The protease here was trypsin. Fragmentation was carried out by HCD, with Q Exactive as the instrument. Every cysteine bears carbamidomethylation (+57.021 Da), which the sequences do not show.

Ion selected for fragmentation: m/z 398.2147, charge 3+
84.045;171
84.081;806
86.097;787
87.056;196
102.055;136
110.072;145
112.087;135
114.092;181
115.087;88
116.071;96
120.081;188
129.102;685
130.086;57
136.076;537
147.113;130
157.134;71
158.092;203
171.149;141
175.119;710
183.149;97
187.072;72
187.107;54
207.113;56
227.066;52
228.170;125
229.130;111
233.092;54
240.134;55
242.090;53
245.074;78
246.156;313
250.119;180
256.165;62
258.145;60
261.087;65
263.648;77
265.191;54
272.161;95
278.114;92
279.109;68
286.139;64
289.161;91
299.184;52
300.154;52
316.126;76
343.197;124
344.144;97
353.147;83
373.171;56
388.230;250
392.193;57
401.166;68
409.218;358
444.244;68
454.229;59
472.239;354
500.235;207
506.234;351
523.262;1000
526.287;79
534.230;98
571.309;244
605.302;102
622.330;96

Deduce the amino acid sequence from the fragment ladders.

Given a precursor m/z of 398.2147 and a charge of 3+, the neutral mass equals 1191.622 Da.

y ladder as read from the C-terminus, with water plus a proton (19.018) as the base:
y1 175.119: +156.101 = R
y2 246.156: +71.037 = A
y3 409.218: +163.062 = Y
y4 523.262: +114.044 = N
y5 622.330: +99.068 = V
Delta (MH+ - last y): 570.30 = a gap, not read here

b ladder, starting at 1.007 for a proton, read from the N-terminus:
b2 228.170: +227.163 = a gap that fits K + V (order open)
b4 472.239: +244.069 = a gap that fits D + E, or M(+15.99) + P (order open)
b5 571.309: +99.070 = V

Sequence with mass gaps: [227.163][244.069]VVNYAR.

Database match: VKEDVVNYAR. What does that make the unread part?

The gap of 227.163 is VK, calculated 227.163.
The gap of 244.069 is ED, calculated 244.070.
The peptide's calculated mass is 1191.625 Da.

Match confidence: 0.98
Interpreted peaks: imm E-H2O = 84.045 | imm K-NH3 = 84.081 | imm N = 87.056 | imm E = 102.055 | imm R-NH3 = 112.087 | imm Y = 136.076 | y1-NH3 = 158.092 | y1 = 175.119 | int ED-H2O = 227.066 | b2 = 228.170 | y2-NH3 = 229.130 | int KE-H2O = 240.134 | int ED = 245.074 | y2 = 246.156 | int NY-CO = 250.119 | int KE = 258.145 | int NY = 278.114 | int EDV = 344.144 | int KED = 373.171 | y3-NH3 = 392.193 | y3 = 409.218 | a4 = 444.244 | b4-H2O = 454.229 | b4 = 472.239 | y4-NH3 = 506.234 | y4 = 523.262 | b5 = 571.309 | y5-NH3 = 605.302 | y5 = 622.330